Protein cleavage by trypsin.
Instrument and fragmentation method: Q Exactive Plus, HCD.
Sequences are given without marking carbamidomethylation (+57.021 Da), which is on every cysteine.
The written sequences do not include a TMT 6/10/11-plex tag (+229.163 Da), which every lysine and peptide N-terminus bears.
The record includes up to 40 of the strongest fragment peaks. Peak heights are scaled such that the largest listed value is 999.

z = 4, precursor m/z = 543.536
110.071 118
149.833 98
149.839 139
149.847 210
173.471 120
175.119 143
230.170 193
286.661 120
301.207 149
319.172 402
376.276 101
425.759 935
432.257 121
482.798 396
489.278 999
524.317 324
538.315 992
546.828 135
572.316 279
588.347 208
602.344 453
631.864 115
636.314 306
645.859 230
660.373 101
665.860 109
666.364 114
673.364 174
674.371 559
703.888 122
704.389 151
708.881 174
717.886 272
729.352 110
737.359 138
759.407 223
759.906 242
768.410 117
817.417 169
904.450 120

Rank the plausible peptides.
  APARPAGPQQSGSTM[Oxidation]GLSGR	0.99

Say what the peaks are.
175.119 (y1), 230.170 (intact tag), 301.207 (b1), 319.172 (y3), 425.759 (b7^2+), 432.257 (y4), 489.278 (y5), 538.315 (b9^2+), 572.316 (y6-CH4SO), 602.344 (b10^2+), 636.314 (y6), 645.859 (b11^2+), 665.860 (b12-NH3^2+), 666.364 (b12-NH3^2+ isotope), 673.364 (y7-CH4SO), 674.371 (b12^2+), 708.881 (b13-H2O^2+), 717.886 (b13^2+), 737.359 (y7), 759.407 (b14-H2O^2+), 759.906 (b14-H2O^2+ isotope), 768.410 (b14^2+), 817.417 (y9-CH4SO), 904.450 (y10-CH4SO)

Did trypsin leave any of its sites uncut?
It has none.

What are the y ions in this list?
y1, y3, y4, y5, y6 and y7.

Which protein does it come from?
LsmAD domain-containing protein (CTHT_0015730, G0S224, Chaetomium thermophilum), residues 620 to 639.

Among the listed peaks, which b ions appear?
b1, b7, b9, b10, b11, b12, b13 and b14.